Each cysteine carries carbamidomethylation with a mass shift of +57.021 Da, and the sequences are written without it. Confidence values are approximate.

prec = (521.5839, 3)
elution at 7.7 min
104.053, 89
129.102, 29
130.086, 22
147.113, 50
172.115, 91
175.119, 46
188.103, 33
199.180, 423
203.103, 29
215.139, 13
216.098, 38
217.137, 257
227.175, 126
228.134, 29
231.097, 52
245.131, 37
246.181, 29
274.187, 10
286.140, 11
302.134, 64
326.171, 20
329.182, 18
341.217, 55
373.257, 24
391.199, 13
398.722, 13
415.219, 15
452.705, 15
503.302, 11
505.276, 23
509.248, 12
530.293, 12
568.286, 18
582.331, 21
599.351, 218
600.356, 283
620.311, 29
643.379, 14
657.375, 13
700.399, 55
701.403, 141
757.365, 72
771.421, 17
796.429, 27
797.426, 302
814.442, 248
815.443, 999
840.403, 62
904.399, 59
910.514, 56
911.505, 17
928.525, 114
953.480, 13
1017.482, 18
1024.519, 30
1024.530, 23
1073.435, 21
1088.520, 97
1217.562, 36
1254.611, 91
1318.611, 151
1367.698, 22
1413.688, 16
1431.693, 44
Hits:
- MLTEAIM(+15.99)HDCVVK: 0.99
Modified residues: oxidation on M7
Formula: C65H111N17O21S3
Monoisotopic mass: 1561.7303 Da
Matched intensity: 27%
Cleavages seen: 11 of 12
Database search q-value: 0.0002
Precursor neutral mass: 1561.730 Da
Order not shown by the fragments: C10-V11
Marked peaks: 217.14: a2, 1318.61: y11, 1088.52: y9, 1254.61: y11-CH4SO, 104.05: immonium M, 757.37: y6, 302.13: TEA internal, 840.40: y7-CH4SO, 904.40: y7, 147.11: y1, 1431.69: y12, 245.13: b2, 1217.56: y10, 1024.52: y9-CH4SO, 129.10: y1-H2O, 620.31: y5, 246.18: y2, 505.28: y4, 1367.70: y12-CH4SO, 130.09: y1-NH3, 1017.48: y8, 1413.69: y12-H2O, 415.22: LTEA internal, 452.71: y7^2, 953.48: y8-CH4SO, 509.25: y8^2

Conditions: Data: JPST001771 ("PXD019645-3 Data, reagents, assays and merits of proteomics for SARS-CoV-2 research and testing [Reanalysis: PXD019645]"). Sample conditions: material: cells. Cleaved with trypsin. Spectrometer: Orbitrap Fusion Lumos.